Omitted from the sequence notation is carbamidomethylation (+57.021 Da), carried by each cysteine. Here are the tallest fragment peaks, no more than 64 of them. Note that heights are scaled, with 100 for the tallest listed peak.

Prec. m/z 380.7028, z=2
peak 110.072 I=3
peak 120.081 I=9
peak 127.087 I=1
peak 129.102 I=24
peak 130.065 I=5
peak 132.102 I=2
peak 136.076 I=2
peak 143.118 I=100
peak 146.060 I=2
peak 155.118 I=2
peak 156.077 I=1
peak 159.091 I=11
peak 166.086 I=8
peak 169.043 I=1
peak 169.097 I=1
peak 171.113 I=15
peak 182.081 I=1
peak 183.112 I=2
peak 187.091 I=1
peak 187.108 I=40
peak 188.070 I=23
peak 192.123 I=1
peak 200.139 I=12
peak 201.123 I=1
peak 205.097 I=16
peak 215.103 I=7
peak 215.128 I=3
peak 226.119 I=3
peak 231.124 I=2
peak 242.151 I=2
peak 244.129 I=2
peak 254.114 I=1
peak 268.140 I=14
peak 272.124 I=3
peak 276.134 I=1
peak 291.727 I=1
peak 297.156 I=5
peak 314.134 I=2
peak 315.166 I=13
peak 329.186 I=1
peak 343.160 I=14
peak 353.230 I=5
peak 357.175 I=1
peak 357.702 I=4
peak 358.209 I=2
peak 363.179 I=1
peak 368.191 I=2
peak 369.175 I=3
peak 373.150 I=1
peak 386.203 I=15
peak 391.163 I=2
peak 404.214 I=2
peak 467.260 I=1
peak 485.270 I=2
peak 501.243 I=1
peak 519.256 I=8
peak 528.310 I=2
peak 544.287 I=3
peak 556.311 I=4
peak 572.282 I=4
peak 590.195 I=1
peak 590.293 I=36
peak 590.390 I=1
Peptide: GLAKDAW [99%]
PTMs: none | Molecular formula: C35H53N9O10 | Monoisotopic mass: 759.3915 Da | Explained intensity: 54% | Bonds covered: 5 of 6 | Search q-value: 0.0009 | Precursor neutral mass: 759.391 Da | Stretches of unproven order: G1-L2
Fragment ions: 205.097 y1+, 276.134 y2+, 391.163 y3+, 519.256 y4+, 590.293 y5+, 171.113 b2+, 242.151 b3+, 485.270 b5+, 556.311 b6+, 373.150 y3-H2O+, 501.243 y4-H2O+, 572.282 y5-H2O+, 467.260 b5-H2O+, 143.118 a2+, 528.310 a6+, 200.139 int. AK, 244.129 int. KD, 315.166 int. AKD, 386.203 int. AKDA, 159.091 imm W

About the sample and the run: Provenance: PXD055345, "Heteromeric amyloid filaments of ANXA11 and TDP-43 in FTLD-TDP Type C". Sample source (organism): Homo sapiens. Sample details: material: prefrontal cortex, sarkosyl-insoluble filament extract; clinical group: FTLD-TDP type C; extract: sarkosyl-insoluble, chymotrypsin digest; fraction: 1. Proteins were subjected to digestion with chymotrypsin. Which instrument and fragmentation? Q Exactive Plus and HCD.